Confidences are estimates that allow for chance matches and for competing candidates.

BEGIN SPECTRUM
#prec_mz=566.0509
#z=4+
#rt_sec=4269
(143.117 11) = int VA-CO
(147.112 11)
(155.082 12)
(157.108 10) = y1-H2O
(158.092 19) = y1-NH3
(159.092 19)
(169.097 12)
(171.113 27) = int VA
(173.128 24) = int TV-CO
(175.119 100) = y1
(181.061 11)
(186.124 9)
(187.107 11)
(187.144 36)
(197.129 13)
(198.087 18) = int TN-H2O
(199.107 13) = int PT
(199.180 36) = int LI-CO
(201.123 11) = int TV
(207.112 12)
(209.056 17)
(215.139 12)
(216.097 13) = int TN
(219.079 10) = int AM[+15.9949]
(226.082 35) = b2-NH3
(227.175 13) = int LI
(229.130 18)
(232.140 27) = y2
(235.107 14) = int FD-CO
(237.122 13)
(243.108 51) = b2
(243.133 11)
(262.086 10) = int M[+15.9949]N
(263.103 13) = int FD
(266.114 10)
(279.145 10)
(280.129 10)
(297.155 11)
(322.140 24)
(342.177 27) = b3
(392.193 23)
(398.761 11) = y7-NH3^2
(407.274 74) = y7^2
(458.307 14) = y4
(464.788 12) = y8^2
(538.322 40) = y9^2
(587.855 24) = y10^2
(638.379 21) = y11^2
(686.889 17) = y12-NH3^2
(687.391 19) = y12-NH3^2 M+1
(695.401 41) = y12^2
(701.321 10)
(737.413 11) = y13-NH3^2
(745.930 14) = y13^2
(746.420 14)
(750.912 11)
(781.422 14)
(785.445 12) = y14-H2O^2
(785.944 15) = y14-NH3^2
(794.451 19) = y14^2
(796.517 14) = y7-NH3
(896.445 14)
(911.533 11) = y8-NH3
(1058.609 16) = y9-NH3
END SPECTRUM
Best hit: NQVAM[+15.9949]NPTNTVFDAKRLIGR
Reliability: near certain, 99%
Share of listed intensity explained: 70%
Backbone bonds with an ion: 13 of 19
Order not fixed by the main ion series: N1-Q2, A4-N6, A14-R16

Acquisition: The biological material was derived from Equus caballus. Protein cleavage by trypsin. Precursor fragmentation: HCD.